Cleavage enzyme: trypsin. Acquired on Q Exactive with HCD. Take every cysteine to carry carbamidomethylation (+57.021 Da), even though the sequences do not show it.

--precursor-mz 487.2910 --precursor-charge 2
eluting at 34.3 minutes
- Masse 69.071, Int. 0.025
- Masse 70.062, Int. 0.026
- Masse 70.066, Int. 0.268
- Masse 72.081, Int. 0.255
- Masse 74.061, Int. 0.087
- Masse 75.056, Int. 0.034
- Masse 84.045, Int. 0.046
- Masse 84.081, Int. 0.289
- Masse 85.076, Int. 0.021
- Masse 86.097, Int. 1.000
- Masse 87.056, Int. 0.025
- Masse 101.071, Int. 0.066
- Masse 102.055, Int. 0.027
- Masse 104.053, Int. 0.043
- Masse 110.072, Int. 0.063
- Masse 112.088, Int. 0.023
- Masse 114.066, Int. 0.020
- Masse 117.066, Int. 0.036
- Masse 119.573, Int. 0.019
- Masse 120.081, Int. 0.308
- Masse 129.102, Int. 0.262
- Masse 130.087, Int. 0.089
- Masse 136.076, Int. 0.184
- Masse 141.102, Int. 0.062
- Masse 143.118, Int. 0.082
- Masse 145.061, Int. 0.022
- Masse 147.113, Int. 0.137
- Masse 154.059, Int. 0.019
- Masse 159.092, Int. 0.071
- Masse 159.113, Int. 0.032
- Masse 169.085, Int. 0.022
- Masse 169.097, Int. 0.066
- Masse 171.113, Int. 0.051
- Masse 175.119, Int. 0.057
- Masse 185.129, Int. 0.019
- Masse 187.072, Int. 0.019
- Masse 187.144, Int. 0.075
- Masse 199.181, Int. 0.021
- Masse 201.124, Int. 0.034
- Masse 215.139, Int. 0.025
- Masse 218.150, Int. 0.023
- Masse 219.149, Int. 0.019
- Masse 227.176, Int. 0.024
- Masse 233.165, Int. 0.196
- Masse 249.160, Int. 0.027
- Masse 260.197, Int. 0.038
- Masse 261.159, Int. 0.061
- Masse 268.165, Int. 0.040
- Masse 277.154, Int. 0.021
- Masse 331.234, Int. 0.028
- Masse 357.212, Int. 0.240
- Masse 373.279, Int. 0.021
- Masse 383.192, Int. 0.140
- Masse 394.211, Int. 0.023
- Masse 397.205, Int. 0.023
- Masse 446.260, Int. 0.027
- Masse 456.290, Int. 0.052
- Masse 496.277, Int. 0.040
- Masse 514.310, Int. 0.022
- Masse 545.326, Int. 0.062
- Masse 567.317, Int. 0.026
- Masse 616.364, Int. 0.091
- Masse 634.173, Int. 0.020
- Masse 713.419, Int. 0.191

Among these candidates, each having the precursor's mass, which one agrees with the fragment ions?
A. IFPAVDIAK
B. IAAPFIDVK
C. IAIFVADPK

A
In terms of matched b and y ions, the counts are 9 for A, 2 for B and 2 for C.

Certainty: 99%
Fragment annotation: L/I immonium = 86.097, F immonium = 120.081, K-17 immonium = 84.081, P immonium = 70.066, y1-18 = 129.102, V immonium = 72.081, y7(2+) = 357.212, a2 = 233.165, y7 = 713.419, int PAVD = 383.192, y1 = 147.113, y6 = 616.364, y1-17 = 130.087, int AV-28 = 143.118, int PA = 169.097, y5 = 545.326, int PA-28 = 141.102, b2 = 261.159, int AV = 171.113, int PAV = 268.165, int PAVDI = 496.277, y2-17 = 201.124, y3 = 331.234, y4 = 446.260, y2 = 218.150, int IA = 185.129